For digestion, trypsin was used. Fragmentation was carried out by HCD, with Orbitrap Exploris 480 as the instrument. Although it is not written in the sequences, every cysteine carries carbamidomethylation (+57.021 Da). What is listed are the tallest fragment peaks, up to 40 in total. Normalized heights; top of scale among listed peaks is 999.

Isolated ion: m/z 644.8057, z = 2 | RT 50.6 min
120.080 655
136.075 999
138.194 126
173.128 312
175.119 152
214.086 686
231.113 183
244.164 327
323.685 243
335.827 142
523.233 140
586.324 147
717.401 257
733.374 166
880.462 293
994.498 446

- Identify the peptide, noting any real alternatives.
  FM[+15.9949]NFFDLNPK (99%)

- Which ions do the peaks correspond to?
  120.080 F immonium, 231.113 b2-CH4SO+, 244.164 y2+, 586.324 y5+, 733.374 y6+, 880.462 y7+, 994.498 y8+

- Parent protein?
  Protein unc-112 (unc-112, Q18685), residues 312 to 321.

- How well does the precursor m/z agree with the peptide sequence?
  The calculated m/z is 644.8052, so the error is +0.8 ppm.